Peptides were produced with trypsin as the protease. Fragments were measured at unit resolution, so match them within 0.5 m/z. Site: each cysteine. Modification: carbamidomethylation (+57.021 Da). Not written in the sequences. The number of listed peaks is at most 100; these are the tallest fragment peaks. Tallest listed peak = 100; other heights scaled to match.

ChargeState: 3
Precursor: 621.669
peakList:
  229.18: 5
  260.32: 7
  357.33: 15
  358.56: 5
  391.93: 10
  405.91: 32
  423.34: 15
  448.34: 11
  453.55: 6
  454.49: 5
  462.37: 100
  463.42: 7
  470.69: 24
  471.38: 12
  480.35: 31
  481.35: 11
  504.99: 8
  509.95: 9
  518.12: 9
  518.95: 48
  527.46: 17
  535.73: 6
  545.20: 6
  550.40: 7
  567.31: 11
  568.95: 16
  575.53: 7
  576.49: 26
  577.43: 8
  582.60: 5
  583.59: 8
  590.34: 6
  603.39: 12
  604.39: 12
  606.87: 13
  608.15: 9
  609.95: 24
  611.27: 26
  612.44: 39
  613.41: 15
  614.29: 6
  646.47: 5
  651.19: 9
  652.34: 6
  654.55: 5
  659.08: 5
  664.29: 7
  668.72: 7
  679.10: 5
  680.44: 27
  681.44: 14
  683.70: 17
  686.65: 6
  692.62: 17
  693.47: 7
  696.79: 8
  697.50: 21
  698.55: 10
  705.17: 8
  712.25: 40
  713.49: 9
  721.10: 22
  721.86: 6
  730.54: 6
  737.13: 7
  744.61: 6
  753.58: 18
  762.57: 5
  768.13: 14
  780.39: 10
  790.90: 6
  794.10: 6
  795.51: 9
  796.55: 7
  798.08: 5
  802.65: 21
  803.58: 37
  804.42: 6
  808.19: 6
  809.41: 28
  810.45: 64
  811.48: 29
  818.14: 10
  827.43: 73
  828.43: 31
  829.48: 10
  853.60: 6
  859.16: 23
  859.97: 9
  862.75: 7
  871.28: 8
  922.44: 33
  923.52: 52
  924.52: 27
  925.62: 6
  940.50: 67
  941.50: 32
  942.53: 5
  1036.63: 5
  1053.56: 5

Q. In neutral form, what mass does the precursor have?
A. The calculation (m/z − 1.00728) × 3 returns 1861.985 Da.

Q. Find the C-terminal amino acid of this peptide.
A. That is lysine (K).

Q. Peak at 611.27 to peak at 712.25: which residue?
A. The residue mass of threonine (T) is 101.05, which matches the gap of 100.98.

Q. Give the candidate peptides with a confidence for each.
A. DLKPENLLLDTMGYLK (very strong, 99%)

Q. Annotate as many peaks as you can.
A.
| m/z | ion |
|---|---|
| 229.18 | b2 |
| 260.32 | y2 |
| 405.91 | b7^2 |
| 423.34 | y3 |
| 462.37 | b8^2 |
| 470.69 | y8^2 |
| 480.35 | y4 |
| 481.35 | y4 isotope |
| 509.95 | b9-H2O^2 |
| 518.95 | b9^2 |
| 527.46 | y9^2 |
| 567.31 | b10-H2O^2 |
| 576.49 | b10^2 |
| 611.27 | y5 |
| 692.62 | b12^2 |
| 712.25 | y6 |
| 721.10 | b13^2 |
| 802.65 | b14^2 |
| 810.45 | b7 |
| 811.48 | b7 isotope |
| 818.14 | y14^2 |
| 827.43 | y7 |
| 828.43 | y7 isotope |
| 859.16 | b15^2 |
| 923.52 | b8 |
| 924.52 | b8 isotope |
| 940.50 | y8 |
| 941.50 | y8 isotope |
| 1036.63 | b9 |
| 1053.56 | y9 |

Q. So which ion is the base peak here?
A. The peak at m/z 462.37 comes from b8^2, that is, the first 8 residues (DLKPENLL), charge 2+.

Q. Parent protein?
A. cAMP-dependent protein kinase (A0A8W8JS02), residues 188 to 203.

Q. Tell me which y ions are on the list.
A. y2, y3, y4, y5, y6, y7, y8, y9 and y14.